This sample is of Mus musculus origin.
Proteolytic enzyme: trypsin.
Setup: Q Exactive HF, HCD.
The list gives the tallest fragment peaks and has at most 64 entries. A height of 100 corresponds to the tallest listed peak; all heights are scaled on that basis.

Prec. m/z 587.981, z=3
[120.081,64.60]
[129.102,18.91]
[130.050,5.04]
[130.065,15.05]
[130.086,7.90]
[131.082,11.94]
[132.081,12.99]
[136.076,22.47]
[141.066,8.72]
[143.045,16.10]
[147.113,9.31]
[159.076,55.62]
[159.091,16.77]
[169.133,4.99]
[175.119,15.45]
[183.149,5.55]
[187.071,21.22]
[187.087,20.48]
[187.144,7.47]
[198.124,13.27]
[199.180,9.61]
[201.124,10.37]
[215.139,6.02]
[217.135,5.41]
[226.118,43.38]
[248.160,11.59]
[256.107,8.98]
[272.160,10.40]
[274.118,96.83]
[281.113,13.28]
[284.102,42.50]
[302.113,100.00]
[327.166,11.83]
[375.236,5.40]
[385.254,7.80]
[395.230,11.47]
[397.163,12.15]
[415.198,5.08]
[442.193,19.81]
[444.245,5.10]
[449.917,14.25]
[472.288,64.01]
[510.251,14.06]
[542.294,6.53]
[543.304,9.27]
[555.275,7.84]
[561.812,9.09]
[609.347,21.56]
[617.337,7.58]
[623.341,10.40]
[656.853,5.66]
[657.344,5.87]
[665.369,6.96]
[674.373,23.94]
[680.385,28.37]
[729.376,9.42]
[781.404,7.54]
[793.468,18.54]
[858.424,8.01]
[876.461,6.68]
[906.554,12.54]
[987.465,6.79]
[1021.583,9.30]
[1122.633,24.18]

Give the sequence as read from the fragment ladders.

The uncharged mass of the precursor at m/z 587.981 (3+) is 1760.921 Da.

y series, C-terminal end first, starting from the mass of water plus a proton (19.018):
y1 175.119: +156.101 = R
y3 375.236: +200.117 = a gap that could be L/I + S, or T + V
y4 472.288: +97.052 = P
y5 609.347: +137.059 = H
y6 680.385: +71.038 = A
y7 793.468: +113.083 = L/I
y8 906.554: +113.086 = L/I
y9 1021.583: +115.029 = D
y10 1122.633: +101.050 = T
Taking the last y ion from MH+ leaves 639.30 = a gap (residues unknown)

b series | from N-terminus | start H+ (1.007):
b2 302.113: +301.106 = a gap that could be D + W
b3 415.198: +113.085 = L/I

Across the two ladders, b 415.198 to the complement of y 1122.633: 225.10 = a gap that could be P + Q

That gives [gap 301.106]L[gap 225.10]TDLLAHP[gap 200.117]R; these steps do not settle the rest. L = Leu or Ile.

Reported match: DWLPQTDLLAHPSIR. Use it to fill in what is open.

Gap 301.106 -> DW (301.106)
Gap 225.10 -> PQ (225.111)
Gap 200.117 -> SI (200.116)
Peptide mass: 1760.921 Da (calculated).

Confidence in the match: 99%
Explained peaks: 302.113 is b2; 274.118 is a2; 472.288 is y4; 226.118 is PQ internal; 284.102 is b2-H2O; 680.385 is y6; 1122.633 is y10; 674.373 is y12(2+); 609.347 is y5; 442.193 is PQTD internal; 793.468 is y7; 159.091 is imm W; 175.119 is y1; 449.917 is y12(3+); 198.124 is PQ-CO internal; 906.554 is y8; 327.166 is PQT internal; 201.124 is SI internal; 1021.583 is y9; 561.812 is y10(2+); 555.275 is PQTDL internal; 617.337 is y11-NH3(2+); 665.369 is y12-H2O(2+); 375.236 is y3; 415.198 is b3